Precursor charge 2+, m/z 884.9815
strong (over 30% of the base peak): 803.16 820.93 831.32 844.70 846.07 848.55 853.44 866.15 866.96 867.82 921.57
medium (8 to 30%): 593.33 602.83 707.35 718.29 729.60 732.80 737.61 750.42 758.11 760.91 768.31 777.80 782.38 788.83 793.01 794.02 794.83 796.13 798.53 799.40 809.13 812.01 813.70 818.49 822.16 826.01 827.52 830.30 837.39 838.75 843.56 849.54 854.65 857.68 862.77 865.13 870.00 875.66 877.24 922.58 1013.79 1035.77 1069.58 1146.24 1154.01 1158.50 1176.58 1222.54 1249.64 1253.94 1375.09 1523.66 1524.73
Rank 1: AVVYSNTIQSIM[Dioxidation]AIVK [35%]; alternatively something unlisted [65%]
Neutral mass: 1767.948 Da
Assignments:
| m/z | ion |
|---|---|
| 921.57 | y8 |
| 848.55 | b8 |
| 750.42 | y13^2 |
| 593.33 | y5 |
| 707.35 | a7 |
| 718.29 | b7-NH3 |
| 1249.64 | y11 |
| 1176.58 | b11 |
| 1523.66 | b14 |
| 922.58 | y8 M+1 |

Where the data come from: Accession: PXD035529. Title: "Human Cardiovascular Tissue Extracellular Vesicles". Experimental condition: organism: Homo sapiens; material: carotid artery tissue extracellular vesicles. Enzyme: trypsin. The peptide ions were fragmented by CID; the mass spectrometer was Orbitrap Fusion Lumos. Fragment tolerance: 0.5 m/z.